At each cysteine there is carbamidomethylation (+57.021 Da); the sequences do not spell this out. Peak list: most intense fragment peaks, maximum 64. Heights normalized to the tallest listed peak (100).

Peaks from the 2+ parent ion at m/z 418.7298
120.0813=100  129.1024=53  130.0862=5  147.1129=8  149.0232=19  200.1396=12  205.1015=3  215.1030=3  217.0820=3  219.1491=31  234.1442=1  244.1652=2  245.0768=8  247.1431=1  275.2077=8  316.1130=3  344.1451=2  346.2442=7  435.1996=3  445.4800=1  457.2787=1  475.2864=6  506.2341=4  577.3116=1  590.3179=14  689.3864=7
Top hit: FVDEAKK
Match probability: 0.99
Alternative assignments: -
Mods: none; Elemental formula: C38H61N9O12; Precursor error: +1.3 ppm; Intensity explained: 88%; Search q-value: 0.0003; Order not fixed by the main ion series: none
Fragment assignments:
120.0813=100[immonium F]  129.1024=53[y1-H2O]  130.0862=5[y1-NH3]  147.1129=8[y1]  149.0232=19[n/a]  200.1396=12[int(AK)]  205.1015=3[n/a]  215.1030=3[int(VD)]  217.0820=3[int(DE-CO)]  219.1491=31[a2]  234.1442=1[n/a]  244.1652=2[n/a]  245.0768=8[int(DE)]  247.1431=1[b2]  275.2077=8[y2]  316.1130=3[int(DEA)]  344.1451=2[int(VDE)]  346.2442=7[y3]  435.1996=3[n/a]  445.4800=1[n/a]  457.2787=1[y4-H2O]  475.2864=6[y4]  506.2341=4[n/a]  577.3116=1[n/a]  590.3179=14[y5]  689.3864=7[y6]

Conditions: Recorded for this sample: material: cell pellet. Digested with trypsin. Note that the instrument was Q Exactive.